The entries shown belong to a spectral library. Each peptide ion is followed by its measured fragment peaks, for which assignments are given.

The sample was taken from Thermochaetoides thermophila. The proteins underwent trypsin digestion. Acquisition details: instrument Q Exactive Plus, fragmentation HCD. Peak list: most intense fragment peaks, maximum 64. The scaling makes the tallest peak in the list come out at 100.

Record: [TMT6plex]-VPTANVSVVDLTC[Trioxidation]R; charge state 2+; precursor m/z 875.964
- [116.070, 2]
- [158.092, 3] <y1-NH3>
- [173.466, 7]
- [175.119, 100] <y1>
- [176.159, 2]
- [230.170, 32] <cleaved tag>
- [244.140, 4]
- [248.180, 6]
- [301.243, 28] <a1>
- [326.112, 60] <y2>
- [328.234, 3]
- [329.238, 55] <b1>
- [345.187, 7]
- [376.275, 3]
- [384.187, 5] <PTAN internal>
- [409.149, 4] <y3-H2O>
- [427.159, 45] <y3>
- [437.144, 2]
- [455.261, 2]
- [458.271, 2]
- [483.254, 5] <PTANV internal>
- [522.232, 4] <y4-H2O>
- [527.338, 6] <b3>
- [540.243, 20] <y4>
- [550.227, 4]
- [552.277, 2]
- [570.287, 3] <PTANVS internal>
- [570.381, 3] <a4>
- [573.298, 3]
- [598.375, 6] <b4>
- [620.233, 4]
- [637.260, 8] <y5-H2O>
- [651.345, 3]
- [652.331, 2]
- [655.271, 28] <y5>
- [669.355, 3]
- [684.424, 2] <a5>
- [690.404, 2]
- [712.418, 19] <b5>
- [736.329, 4] <y6-H2O>
- [754.339, 18] <y6>
- [768.425, 3]
- [783.492, 7] <a6>
- [811.487, 18] <b6>
- [826.474, 2]
- [834.977, 5]
- [853.408, 3] <y7>
- [853.996, 2]
- [866.995, 5]
- [880.508, 5] <b7-H2O>
- [883.451, 5]
- [898.518, 29] <b7>
- [940.438, 4] <y8>
- [951.580, 2]
- [969.592, 7] <a8>
- [979.579, 9] <b8-H2O>
- [997.588, 24] <b8>
- [1096.655, 17] <b9>
- [1211.681, 27] <b10>
- [1324.769, 6] <b11>
- [1340.716, 3]
- [1422.685, 3] <y13>
- [1425.809, 5] <b12>
- [1468.856, 3]
Assignment confidence: 0.90

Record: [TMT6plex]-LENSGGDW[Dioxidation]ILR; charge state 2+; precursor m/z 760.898
- [110.071, 34]
- [120.081, 12]
- [158.092, 5] <y1-NH3>
- [173.149, 8]
- [173.472, 7]
- [174.055, 14]
- [175.118, 49] <y1>
- [214.118, 5]
- [230.170, 100] <cleaved tag>
- [242.092, 8]
- [248.180, 15]
- [260.102, 7]
- [271.176, 13] <y2-NH3>
- [315.258, 46] <a1>
- [343.253, 68] <b1>
- [376.275, 20]
- [444.301, 6] <a2>
- [472.296, 23] <b2>
- [530.349, 7]
- [586.339, 12] <b3>
- [602.328, 47] <y4-NH3>
- [619.354, 49] <y4>
- [663.341, 7]
- [673.374, 10] <b4>
- [675.386, 13]
- [685.425, 7]
- [728.444, 98]
- [730.385, 17] <b5>
- [738.725, 14]
- [739.061, 11]
- [739.386, 11]
- [748.375, 5]
- [751.889, 16] <p-H2O^2>
- [752.387, 25] <p-NH3^2>
- [787.414, 7] <b6>
- [844.423, 27]
- [848.425, 9] <y7>
- [851.940, 9]
- [901.450, 6]
- [902.441, 56] <b7>
- [919.467, 39]
- [933.451, 5]
- [935.456, 11] <y8>
- [957.979, 29]
- [963.497, 6]
- [986.474, 12]
- [991.493, 13]
- [1049.501, 27] <y9>
- [1092.517, 9] <a8>
- [1113.633, 52]
- [1120.509, 43] <b8>
- [1177.622, 21]
- [1178.522, 32]
- [1205.599, 8] <a9>
- [1233.592, 19] <b9>
- [1291.619, 14]
- [1298.759, 6]
- [1301.756, 5]
- [1346.668, 13] <b10>
- [1348.646, 14]
- [1363.642, 13]
- [1364.660, 17]
- [1365.666, 45]
- [1366.669, 99]
Assignment confidence: 0.90

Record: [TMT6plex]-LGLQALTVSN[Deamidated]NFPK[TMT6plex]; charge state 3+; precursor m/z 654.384
- [110.071, 5]
- [120.080, 18] <F immonium>
- [136.075, 5]
- [173.128, 3] <TV-CO internal>
- [173.462, 7]
- [173.471, 11]
- [197.127, 3]
- [198.075, 3]
- [201.123, 4] <TV internal>
- [230.076, 4] <N[Deamidated]N internal>
- [230.170, 15] <cleaved tag>
- [237.167, 10] <y2^2>
- [248.180, 8]
- [268.165, 7]
- [317.109, 4] <SN[Deamidated]N internal>
- [321.212, 8]
- [343.253, 3] <b1>
- [356.730, 7]
- [376.275, 37] <y1>
- [381.228, 5]
- [430.284, 4]
- [447.312, 27]
- [454.791, 11]
- [463.796, 10]
- [464.175, 4] <SN[Deamidated]NF internal>
- [472.323, 4]
- [473.327, 100] <y2>
- [490.327, 5]
- [504.328, 5]
- [513.359, 8] <b3>
- [543.369, 12]
- [544.240, 7]
- [560.396, 40]
- [612.391, 10]
- [620.397, 9] <y3>
- [630.402, 31]
- [631.395, 4]
- [641.417, 29] <b4>
- [658.283, 5]
- [659.465, 3]
- [684.462, 3] <a5>
- [691.430, 4]
- [692.437, 7]
- [693.876, 7]
- [712.454, 47] <b5>
- [721.413, 3]
- [734.440, 10] <y4>
- [744.913, 5]
- [745.412, 5]
- [825.538, 23] <b6>
- [849.466, 8] <y5>
- [893.529, 4]
- [908.575, 22] <b7-H2O>
- [911.539, 7]
- [919.470, 7] <y6-NH3>
- [926.586, 19] <b7>
- [936.498, 15] <y6>
- [965.483, 4]
- [1007.644, 4] <b8-H2O>
- [1025.652, 6] <b8>
- [1035.572, 3] <y7>
- [1173.633, 5]
- [1227.717, 4] <b10>
- [1287.680, 4]
Assignment confidence: 0.95

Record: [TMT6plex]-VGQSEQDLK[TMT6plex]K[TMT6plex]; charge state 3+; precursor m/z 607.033
- [149.537, 3]
- [149.543, 5]
- [149.549, 5]
- [149.557, 14]
- [149.563, 4]
- [149.570, 5]
- [149.576, 3]
- [155.125, 2]
- [173.149, 3]
- [173.462, 3]
- [173.472, 3]
- [175.119, 5]
- [183.149, 4]
- [230.170, 28] <cleaved tag>
- [239.081, 2]
- [248.180, 6]
- [301.243, 6] <a1>
- [329.238, 9] <b1>
- [355.197, 3]
- [367.269, 3] <y2^2>
- [376.274, 11] <y1>
- [386.259, 3] <b2>
- [423.309, 3]
- [423.811, 40] <y3^2>
- [481.324, 3] <y4^2>
- [498.339, 2]
- [514.317, 3] <b3>
- [545.352, 7] <y5^2>
- [547.322, 5]
- [576.354, 2]
- [598.893, 4]
- [601.029, 7] <p-H2O^3>
- [601.361, 15] <p-H2O^3 iso1>
- [651.386, 2]
- [653.390, 6] <y7^2>
- [689.491, 3]
- [692.500, 3]
- [702.415, 5]
- [715.406, 4]
- [717.419, 3] <y8^2>
- [722.415, 4] <b9^2>
- [723.925, 5]
- [730.393, 4] <b5>
- [731.417, 7]
- [733.532, 3] <y2>
- [745.428, 4]
- [745.932, 28] <y9^2>
- [788.434, 13]
- [795.465, 20]
- [822.472, 5]
- [822.973, 7]
- [823.977, 8]
- [830.476, 3]
- [830.984, 24]
- [831.484, 72]
- [832.989, 100]
- [846.618, 3] <y3>
- [973.477, 28] <b7>
- [1003.524, 3]
- [1056.671, 2]
- [1335.743, 2]
- [1504.834, 5]
- [1508.852, 4]
- [1510.849, 6]
Assignment confidence: 0.99

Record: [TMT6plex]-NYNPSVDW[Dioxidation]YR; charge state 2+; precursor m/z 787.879
- [136.075, 11] <Y immonium>
- [149.537, 6]
- [149.544, 11]
- [149.550, 10]
- [149.557, 31]
- [149.564, 9]
- [149.570, 10]
- [149.576, 6]
- [149.583, 4]
- [158.092, 6] <y1-NH3>
- [173.070, 5]
- [173.464, 10]
- [175.118, 36] <y1>
- [176.159, 7]
- [188.159, 5]
- [206.092, 5]
- [230.170, 47] <cleaved tag>
- [248.180, 7]
- [316.217, 11] <a1>
- [321.155, 17] <y2-NH3>
- [338.181, 64] <y2>
- [344.212, 41] <b1>
- [376.275, 4]
- [393.187, 8]
- [394.199, 6]
- [399.186, 9] <PSVD internal>
- [479.281, 15] <a2>
- [507.275, 30] <b2>
- [521.213, 5]
- [538.238, 8] <y3-H2O>
- [556.250, 77] <y3>
- [593.321, 13] <a3>
- [604.292, 4] <b3-NH3>
- [621.318, 74] <b3>
- [671.280, 6] <y4>
- [706.342, 6]
- [718.341, 5]
- [719.341, 6]
- [770.349, 7] <y5>
- [777.411, 4] <a5>
- [778.869, 25] <p-H2O^2>
- [779.365, 32] <p-NH3^2>
- [805.400, 18] <b5>
- [857.375, 7] <y6>
- [876.473, 9] <a6>
- [886.456, 5] <b6-H2O>
- [904.472, 17] <b6>
- [937.406, 6] <y7-NH3>
- [954.430, 55] <y7>
- [1002.473, 10] <b7-NH3>
- [1019.497, 87] <b7>
- [1051.448, 8] <y8-NH3>
- [1068.470, 19] <y8>
- [1220.544, 5] <b8-NH3>
- [1231.535, 22] <y9>
- [1236.528, 10]
- [1237.562, 17] <b8>
- [1243.530, 4]
- [1328.551, 6]
- [1345.580, 18]
- [1399.595, 12]
- [1400.599, 14]
- [1416.612, 35]
- [1417.611, 100]
Assignment confidence: 0.90